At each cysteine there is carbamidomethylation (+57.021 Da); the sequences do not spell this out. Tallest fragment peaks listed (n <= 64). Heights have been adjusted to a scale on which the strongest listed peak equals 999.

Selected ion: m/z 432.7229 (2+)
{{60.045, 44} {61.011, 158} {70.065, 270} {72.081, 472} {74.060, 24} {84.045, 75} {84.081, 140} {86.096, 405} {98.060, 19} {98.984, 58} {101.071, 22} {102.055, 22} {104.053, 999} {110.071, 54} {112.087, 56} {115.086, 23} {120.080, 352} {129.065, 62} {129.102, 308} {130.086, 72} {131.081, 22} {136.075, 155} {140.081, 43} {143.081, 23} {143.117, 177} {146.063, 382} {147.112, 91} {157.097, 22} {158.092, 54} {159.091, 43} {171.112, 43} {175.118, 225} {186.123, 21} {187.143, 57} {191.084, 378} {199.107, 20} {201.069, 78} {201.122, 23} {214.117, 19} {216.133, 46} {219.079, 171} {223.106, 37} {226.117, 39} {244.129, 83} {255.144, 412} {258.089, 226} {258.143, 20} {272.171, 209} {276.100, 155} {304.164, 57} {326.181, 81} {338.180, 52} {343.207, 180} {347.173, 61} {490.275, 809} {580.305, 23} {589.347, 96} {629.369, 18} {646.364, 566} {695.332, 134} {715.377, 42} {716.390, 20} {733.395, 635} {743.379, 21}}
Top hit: MSGVFAPR - 99%
Modifications: none | Chemical formula: C38H61N11O10S | Precursor mass error: -1.3 ppm | Explained intensity: 72% | Bonds covered: 7 of 7 | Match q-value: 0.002 | Protein match: 40S ribosomal protein S4 (MEDL_13267, A0A8S3QPG8) | Position in protein: 24-31 | Species: Mytilus edulis | Residues whose order the peaks leave open: none
Assigned peaks: imm S = 60.045; imm P = 70.065; imm V = 72.081; imm M = 104.053; imm R-17 = 112.087; imm F = 120.080; internal GV-28 = 129.102; internal GV = 157.097; y1-17 = 158.092; y1 = 175.118; a2 = 191.084; b2-18 = 201.069; b2 = 219.079; internal SGV-18 = 226.117; internal SGV = 244.129; y2-17 = 255.144; b3-18 = 258.089; y2 = 272.171; b3 = 276.100; internal GVF = 304.164; y3-17 = 326.181; y3 = 343.207; y4 = 490.275; y5 = 589.347; y6 = 646.364; y7 = 733.395

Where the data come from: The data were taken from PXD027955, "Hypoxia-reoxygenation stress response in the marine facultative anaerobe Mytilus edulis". Organism of origin: Mytilus edulis. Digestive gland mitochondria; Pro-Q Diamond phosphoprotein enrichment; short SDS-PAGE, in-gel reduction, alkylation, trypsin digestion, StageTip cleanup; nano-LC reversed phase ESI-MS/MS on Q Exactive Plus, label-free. Sample conditions: material: digestive gland mitochondria; extract: phosphoprotein enrichment; treatment: normoxic control. Peptides were generated by digestion with trypsin.